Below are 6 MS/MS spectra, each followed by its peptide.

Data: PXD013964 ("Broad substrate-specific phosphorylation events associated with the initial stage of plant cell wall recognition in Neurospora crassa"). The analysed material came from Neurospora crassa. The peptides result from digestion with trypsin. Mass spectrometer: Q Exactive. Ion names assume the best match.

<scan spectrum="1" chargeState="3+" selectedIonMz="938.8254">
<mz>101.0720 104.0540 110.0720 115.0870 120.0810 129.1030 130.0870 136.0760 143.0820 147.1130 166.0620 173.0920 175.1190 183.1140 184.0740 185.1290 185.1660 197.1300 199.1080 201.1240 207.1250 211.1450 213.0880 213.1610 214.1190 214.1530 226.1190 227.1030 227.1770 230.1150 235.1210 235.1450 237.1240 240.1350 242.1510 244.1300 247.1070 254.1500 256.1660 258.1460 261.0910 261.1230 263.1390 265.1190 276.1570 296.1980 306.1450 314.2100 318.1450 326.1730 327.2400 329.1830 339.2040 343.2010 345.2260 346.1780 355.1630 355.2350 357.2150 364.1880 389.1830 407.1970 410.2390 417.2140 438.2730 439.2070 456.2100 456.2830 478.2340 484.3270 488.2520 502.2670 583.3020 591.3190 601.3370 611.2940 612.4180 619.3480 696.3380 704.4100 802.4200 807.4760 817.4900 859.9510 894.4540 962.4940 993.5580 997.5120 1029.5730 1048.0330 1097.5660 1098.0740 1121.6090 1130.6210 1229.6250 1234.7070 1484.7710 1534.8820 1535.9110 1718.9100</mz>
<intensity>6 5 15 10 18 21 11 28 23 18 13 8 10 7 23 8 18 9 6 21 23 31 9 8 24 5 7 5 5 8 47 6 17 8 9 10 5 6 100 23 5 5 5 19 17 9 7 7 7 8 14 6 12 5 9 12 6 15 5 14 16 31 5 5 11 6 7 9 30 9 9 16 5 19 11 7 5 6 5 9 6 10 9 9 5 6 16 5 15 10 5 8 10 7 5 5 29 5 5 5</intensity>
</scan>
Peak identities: b3 at 256.1660; int. PH at 235.1210; y3 at 407.1970; y4 at 478.2340; y13 at 1484.7710; imm(Y) at 136.0760; b2 at 143.0820; int. PH-CO at 207.1250; y2-H2O at 258.1460; int. VT at 201.1240; y1-H2O at 129.1030; int. TY at 265.1190; y5 at 591.3190; int. LV-CO at 185.1660; y1 at 147.1130; imm(F) at 120.0810; int. TY-CO at 237.1240; y2 at 276.1570; y3-H2O at 389.1830; y9 at 1029.5730; imm(H) at 110.0720; b4 at 355.2350; a4 at 327.2400; int. VTY at 364.1880; int. VTY-H2O at 346.1780; b6-H2O at 601.3370; b5-H2O at 438.2730; y1-NH3 at 130.0870; a2 at 115.0870; y19++ at 1048.0330; y15++ at 859.9510; int. PD at 213.0880; y6 at 704.4100; int. LVT-H2O at 296.1980; y7 at 817.4900; b5 at 456.2830; int. PDI at 326.1730; int. LV at 213.1610; int. AL at 185.1290; y20++ isotope at 1098.0740; int. QT at 230.1150; int. TA at 173.0920; int. LVT at 314.2100; int. VT-H2O at 183.1140; int. PEQT at 456.2100; y10 at 1130.6210; int. VTAG at 329.1830; int. PEQ at 355.1630; b6 at 619.3480; int. YV-CO at 235.1450; y14-H2O++ at 802.4200; int. TP at 199.1080; imm(Q) at 101.0720; int. GFPH at 439.2070; y20++ at 1097.5660; y18++ at 997.5120; int. IL at 227.1770; imm(M) at 104.0540; y22++ at 1229.6250; int. YV at 263.1390; int. TY-H2O at 247.1070; int. ME at 261.0910; int. PE at 227.1030
Proposed peptide: AALVTYVTAGFPHPEQTPDILLAMEK picked at isotope +2
Assignment confidence: 99%
Other possibilities: -

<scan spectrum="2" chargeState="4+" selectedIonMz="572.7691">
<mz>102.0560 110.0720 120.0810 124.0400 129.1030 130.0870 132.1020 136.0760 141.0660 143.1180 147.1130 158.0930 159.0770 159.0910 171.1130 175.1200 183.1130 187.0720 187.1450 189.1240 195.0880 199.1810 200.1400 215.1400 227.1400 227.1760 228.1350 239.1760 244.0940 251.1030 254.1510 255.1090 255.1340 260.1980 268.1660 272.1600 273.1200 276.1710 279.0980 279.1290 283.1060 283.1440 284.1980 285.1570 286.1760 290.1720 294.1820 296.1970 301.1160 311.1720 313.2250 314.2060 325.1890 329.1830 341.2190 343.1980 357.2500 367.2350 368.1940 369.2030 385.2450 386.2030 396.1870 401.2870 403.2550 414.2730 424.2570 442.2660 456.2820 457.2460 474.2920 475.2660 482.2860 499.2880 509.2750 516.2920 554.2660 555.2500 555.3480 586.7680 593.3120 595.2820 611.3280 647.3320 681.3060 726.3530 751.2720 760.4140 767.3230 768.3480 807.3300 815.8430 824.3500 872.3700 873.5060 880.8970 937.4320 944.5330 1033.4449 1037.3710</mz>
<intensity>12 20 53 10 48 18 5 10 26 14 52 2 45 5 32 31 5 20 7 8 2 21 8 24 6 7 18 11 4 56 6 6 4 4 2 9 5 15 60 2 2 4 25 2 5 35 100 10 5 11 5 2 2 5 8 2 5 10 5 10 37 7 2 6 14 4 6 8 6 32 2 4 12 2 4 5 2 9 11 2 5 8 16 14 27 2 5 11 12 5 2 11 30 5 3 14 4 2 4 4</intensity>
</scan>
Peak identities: imm(F) at 120.0810; a2 at 159.0770; y1 at 175.1200; y14++ at 824.3500; y11++ at 681.3060; int. GIL at 284.1980; b2 at 187.0720; imm(H) at 110.0720; int. GGI at 228.1350; y5 at 611.3280; y15++ at 880.8970; y4 at 482.2860; imm(E) at 102.0560; y13++ at 767.3230; y14-NH3++ at 815.8430; y3 at 369.2030; y9++ at 595.2820; int. LLN at 341.2190; y15-NH3++ at 872.3700; b4 at 301.1160; a4 at 273.1200; y5-H2O at 593.3120; b6-H2O at 509.2750; y8 at 1033.4449; y16++ at 937.4320; b3 at 244.0940; b5-H2O at 396.1870; int. LNG at 285.1570; y9-NH3++ at 586.7680; y1-NH3 at 158.0930; y6 at 726.3530; b4-H2O at 283.1060
Proposed peptide: GEGGILLNGDGDRFC[Carbamidomethyl]DELGHR picked at isotope +1
Assignment confidence: 99%
Other possibilities: -

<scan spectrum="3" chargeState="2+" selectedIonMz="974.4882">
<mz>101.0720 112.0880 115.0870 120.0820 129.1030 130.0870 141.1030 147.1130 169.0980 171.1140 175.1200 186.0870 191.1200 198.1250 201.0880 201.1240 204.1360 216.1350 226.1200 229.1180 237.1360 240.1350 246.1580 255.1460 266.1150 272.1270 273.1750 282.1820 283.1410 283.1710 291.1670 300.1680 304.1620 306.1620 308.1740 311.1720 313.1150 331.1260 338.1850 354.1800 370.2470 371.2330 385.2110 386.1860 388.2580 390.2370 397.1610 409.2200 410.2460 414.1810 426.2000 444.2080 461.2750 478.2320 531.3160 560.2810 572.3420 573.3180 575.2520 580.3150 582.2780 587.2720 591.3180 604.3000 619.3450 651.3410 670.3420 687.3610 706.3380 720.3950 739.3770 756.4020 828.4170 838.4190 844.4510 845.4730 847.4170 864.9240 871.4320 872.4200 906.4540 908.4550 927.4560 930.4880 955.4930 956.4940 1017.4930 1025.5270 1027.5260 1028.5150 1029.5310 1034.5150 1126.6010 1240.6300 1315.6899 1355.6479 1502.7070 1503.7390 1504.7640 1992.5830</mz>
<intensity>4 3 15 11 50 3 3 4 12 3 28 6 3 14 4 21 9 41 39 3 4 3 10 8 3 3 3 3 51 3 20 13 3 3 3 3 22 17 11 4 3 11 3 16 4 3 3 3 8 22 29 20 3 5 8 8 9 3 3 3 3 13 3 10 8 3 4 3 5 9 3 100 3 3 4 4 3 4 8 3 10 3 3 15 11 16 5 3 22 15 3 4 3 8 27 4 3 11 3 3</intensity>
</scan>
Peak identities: y7 at 756.4020; y1 at 175.1200; y10 at 1027.5260; a2 at 201.1240; b11-NH3++ at 587.2720; imm(F) at 120.0820; y2 at 246.1580; y5 at 560.2810; y8 at 871.4320; y12 at 1240.6300; b6 at 706.3380; int. SKFD at 478.2320; y13 at 1355.6479; imm(Q) at 101.0720; int. GVD at 272.1270; b5 at 591.3180; y14 at 1502.7070; y7-NH3 at 739.3770; y11 at 1126.6010; b2 at 229.1180; imm(R-NH3) at 112.0880
Proposed peptide: DISKFDNVGVDPVGQEAR picked at isotope +2
Assignment confidence: 99%
Other possibilities: -
Probably co-isolated: FAPQGMPAIQGETGTAVSGK [z=2] - y1 at 147.1130; y2 at 204.1360; y3 at 291.1670; y4 at 390.2370; y5 at 461.2750; y7 at 619.3450; y8 at 720.3950; y10 at 906.4540; y11 at 1034.5150; y14 at 1315.6899

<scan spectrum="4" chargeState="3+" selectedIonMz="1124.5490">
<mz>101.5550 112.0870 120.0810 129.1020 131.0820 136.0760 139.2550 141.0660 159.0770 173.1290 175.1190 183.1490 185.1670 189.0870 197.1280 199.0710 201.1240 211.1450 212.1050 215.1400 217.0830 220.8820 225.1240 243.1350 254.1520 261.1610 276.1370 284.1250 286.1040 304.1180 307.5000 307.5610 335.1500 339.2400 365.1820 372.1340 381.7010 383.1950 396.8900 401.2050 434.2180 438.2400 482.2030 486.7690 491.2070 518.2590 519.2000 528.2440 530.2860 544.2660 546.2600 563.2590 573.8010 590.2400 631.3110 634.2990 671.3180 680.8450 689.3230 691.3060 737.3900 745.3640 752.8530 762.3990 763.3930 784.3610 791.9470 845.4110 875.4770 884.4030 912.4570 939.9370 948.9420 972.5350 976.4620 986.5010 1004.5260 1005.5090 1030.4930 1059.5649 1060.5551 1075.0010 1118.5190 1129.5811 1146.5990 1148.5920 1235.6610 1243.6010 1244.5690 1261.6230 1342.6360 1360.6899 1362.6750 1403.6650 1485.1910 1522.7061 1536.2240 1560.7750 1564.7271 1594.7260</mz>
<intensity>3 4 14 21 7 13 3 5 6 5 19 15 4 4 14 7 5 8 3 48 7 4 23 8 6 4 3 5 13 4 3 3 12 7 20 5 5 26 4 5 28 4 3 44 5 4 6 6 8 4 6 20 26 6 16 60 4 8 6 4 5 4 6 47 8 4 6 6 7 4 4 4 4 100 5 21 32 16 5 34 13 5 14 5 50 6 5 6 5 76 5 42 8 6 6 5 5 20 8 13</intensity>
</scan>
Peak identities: y8 at 972.5350; b11 at 1261.6230; y5 at 634.2990; y10 at 1146.5990; a2 at 215.1400; y6 at 762.3990; y8++ at 486.7690; y12 at 1360.6899; y9 at 1059.5649; b9 at 1004.5260; y3 at 434.2180; y10++ at 573.8010; b4-H2O at 383.1950; b2-H2O at 225.1240; b9-H2O at 986.5010; y4 at 563.2590; y14 at 1560.7750; y1 at 175.1190; b11++ at 631.3110; int. PL-CO at 183.1490; imm(F) at 120.0810; imm(Y) at 136.0760; y2 at 335.1500; y9++ at 530.2860; int. PL at 211.1450; b2 at 243.1350; y12++ at 680.8450; int. SE-H2O at 199.0710; y7 at 875.4770; int. GT-CO at 131.0820; int. SE at 217.0830; int. PLK at 339.2400; y25++ at 1403.6650; y26++ at 1485.1910; y15++ at 845.4110; b5-H2O at 546.2600; int. PC[Carbamidomethyl]NF at 519.2000; int. GT at 159.0770; b13-H2O++ at 752.8530; b11-H2O at 1243.6010; int. PC[Carbamidomethyl]NFA at 590.2400; int. SL at 201.1240; b4 at 401.2050; b13 at 1522.7061; int. SL-CO at 173.1290; y10-NH3 at 1129.5811; y13++ at 737.3900; y6++ at 381.7010; b11-NH3 at 1244.5690; int. PC[Carbamidomethyl]N at 372.1340; int. GT-H2O at 141.0660; imm(R-NH3) at 112.0870; b17++ at 948.9420; b17-H2O++ at 939.9370; int. SE-CO at 189.0870; y6-NH3 at 745.3640; y7++ at 438.2400
Proposed peptide: ELGTYGNLRPC[Carbamidomethyl]NFASESLVDSSPLKAEVC[Carbamidomethyl]R picked at isotope +2
Assignment confidence: 95%
Other possibilities: -

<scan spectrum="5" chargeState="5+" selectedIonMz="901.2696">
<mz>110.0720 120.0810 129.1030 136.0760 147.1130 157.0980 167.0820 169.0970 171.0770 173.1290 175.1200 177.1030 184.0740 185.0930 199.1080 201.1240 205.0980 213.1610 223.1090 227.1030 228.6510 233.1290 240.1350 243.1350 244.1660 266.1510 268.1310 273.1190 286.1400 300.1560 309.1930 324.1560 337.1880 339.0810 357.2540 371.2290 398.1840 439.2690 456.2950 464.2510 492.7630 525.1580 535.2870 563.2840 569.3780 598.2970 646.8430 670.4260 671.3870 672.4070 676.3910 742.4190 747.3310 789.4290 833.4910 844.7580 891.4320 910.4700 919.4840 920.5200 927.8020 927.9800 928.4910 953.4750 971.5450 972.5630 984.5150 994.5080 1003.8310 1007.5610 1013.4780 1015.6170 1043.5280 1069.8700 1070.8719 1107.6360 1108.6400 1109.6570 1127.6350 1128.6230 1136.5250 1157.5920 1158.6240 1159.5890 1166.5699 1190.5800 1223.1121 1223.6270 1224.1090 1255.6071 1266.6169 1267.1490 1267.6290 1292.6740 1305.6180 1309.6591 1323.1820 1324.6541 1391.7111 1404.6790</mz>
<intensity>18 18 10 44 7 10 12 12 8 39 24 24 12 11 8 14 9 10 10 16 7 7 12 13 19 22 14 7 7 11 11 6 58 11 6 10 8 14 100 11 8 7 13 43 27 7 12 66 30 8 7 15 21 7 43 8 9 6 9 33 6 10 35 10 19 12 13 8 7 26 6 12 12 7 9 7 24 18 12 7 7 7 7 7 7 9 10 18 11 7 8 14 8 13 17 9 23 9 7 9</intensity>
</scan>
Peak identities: y4 at 456.2950; y6 at 670.4260; int. PPAA at 337.1880; imm(Y) at 136.0760; y7 at 833.4910; int. PPAAPE at 563.2840; a2 at 173.1290; y8 at 920.5200; y5 at 569.3780; y9 at 1007.5610; y1 at 175.1200; b22++ at 1323.1820; int. PPA at 266.1510; imm(H) at 110.0720; y4-NH3 at 439.2690; int. PST-H2O at 268.1310; b2 at 201.1240; y12 at 1292.6740; y19++ at 984.5150; int. PAA at 240.1350; y12++ at 646.8430; y18++ at 927.9800; y13-NH3 at 1404.6790; y26+++ at 919.4840; b21+++ at 844.7580; b26+++ at 994.5080; b21++ at 1266.6169; int. PYH at 398.1840; b10 at 1255.6071; b28+++ at 1069.8700; b5 at 598.2970; int. PST at 286.1400; y4++ at 228.6510; int. PEP at 324.1560; b8 at 1013.4780
Proposed peptide: SLPYHTQWLEYPDIRPTLSPHLPPAAPEPSTSSYTIPAIR picked at isotope +3
Assignment confidence: 90%
Other possibilities: -

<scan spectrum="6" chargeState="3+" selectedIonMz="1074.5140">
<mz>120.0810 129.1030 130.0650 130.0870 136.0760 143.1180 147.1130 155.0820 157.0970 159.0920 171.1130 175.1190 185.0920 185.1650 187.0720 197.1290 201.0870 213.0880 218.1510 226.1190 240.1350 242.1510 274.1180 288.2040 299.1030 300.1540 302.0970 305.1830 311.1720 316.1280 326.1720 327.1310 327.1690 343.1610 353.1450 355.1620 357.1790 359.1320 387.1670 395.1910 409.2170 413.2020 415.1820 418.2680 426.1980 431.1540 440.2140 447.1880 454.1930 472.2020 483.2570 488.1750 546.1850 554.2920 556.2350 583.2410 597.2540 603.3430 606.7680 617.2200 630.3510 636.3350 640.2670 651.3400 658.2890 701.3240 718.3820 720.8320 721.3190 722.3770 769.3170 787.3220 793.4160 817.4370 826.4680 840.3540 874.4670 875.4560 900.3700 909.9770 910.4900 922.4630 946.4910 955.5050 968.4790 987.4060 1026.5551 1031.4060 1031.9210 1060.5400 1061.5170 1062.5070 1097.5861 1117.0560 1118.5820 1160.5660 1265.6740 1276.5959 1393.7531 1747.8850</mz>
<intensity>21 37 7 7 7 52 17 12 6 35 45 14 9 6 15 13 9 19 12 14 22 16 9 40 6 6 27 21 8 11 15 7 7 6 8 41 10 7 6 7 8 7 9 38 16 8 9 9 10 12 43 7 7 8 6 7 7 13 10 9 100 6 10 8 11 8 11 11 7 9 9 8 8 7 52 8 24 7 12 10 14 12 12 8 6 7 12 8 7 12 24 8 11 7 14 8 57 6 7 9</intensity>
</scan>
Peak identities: y6 at 630.3510; y13 at 1265.6740; a2 at 143.1180; y8 at 826.4680; b2 at 171.1130; int. PGAEK at 483.2570; int. PGAE at 355.1620; y4 at 418.2680; y1-H2O at 129.1030; imm(W) at 159.0920; int. ADD at 302.0970; y18++ at 874.4670; int. PAA at 240.1350; y3 at 305.1830; int. PD at 213.0880; y1 at 147.1130; b3 at 242.1510; int. AD at 187.0720; int. EPV at 326.1720; int. APG at 226.1190; int. PV at 197.1290; b5 at 472.2020; int. PG at 155.0820; y10 at 1026.5551; y2 at 218.1510; y22++ at 1060.5400; b6 at 658.2890; y11 at 1097.5861; int. WE at 316.1280; b6-H2O at 640.2670; b4 at 357.1790; b5-H2O at 454.1930; y19++ at 909.9770; int. PAAAE at 440.2140; int. LADD at 415.1820; int. PD-CO at 185.0920; b7-H2O at 769.3170; int. EA at 201.0870; b8-H2O at 840.3540; y9 at 955.5050; b7 at 787.3220; int. PAAA at 311.1720; int. DWE at 431.1540; y17-NH3++ at 817.4370; int. DDWE at 546.1850; b9 at 987.4060; y14 at 1393.7531; int. PDLS at 413.2020; int. ADDW at 488.1750; y1-NH3 at 130.0870; y23++ at 1117.0560; int. WEA at 387.1670; int. LAD at 300.1540; int. AAAE at 343.1610
Proposed peptide: GLADDWEAELGEDAPGAEKPAAAEPVPDLSAK picked at isotope +2
Assignment confidence: 99%
Other possibilities: -